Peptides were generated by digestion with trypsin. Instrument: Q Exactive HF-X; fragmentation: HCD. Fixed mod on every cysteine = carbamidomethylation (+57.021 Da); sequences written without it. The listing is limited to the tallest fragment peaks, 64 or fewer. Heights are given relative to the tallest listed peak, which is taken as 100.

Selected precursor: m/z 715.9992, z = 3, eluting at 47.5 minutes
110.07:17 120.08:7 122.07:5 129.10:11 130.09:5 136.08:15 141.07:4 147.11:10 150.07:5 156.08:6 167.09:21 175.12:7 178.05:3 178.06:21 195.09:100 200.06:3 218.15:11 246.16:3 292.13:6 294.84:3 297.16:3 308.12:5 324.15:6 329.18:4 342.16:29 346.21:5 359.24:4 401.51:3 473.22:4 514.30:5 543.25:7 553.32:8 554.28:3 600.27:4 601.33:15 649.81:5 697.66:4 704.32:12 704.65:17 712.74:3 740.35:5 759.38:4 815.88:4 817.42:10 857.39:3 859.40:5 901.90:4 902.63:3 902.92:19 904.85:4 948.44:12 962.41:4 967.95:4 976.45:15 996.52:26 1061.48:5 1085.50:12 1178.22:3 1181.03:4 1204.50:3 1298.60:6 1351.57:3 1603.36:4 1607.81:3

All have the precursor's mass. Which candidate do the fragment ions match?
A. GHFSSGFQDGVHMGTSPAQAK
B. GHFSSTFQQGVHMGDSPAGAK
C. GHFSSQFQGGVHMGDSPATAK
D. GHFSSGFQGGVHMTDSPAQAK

D, sequence GHFSSGFQGGVHMTDSPAQAK. b and y ions matched to peaks: 13 for A, 9 for B, 8 for C and 18 for D.

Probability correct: 0.99
What each peak is: [(147.11, "y1"), (218.15, "y2"), (346.21, "y3"), (514.30, "y5"), (601.33, "y6"), (948.44, "y9"), (1085.50, "y10"), (543.25, "y10^2"), (1298.60, "y13"), (649.81, "y13^2"), (815.88, "y16^2"), (859.40, "y17^2"), (902.92, "y18^2"), (976.45, "y19^2"), (195.09, "b2"), (342.16, "b3"), (962.41, "b10"), (1061.48, "b11"), (129.10, "y1-18"), (130.09, "y1-17"), (329.18, "y3-17"), (967.95, "y19-17^2"), (324.15, "b3-18"), (167.09, "a2"), (292.13, "int. SGF"), (297.16, "int. PAQ"), (110.07, "Imm-H"), (120.08, "Imm-F")]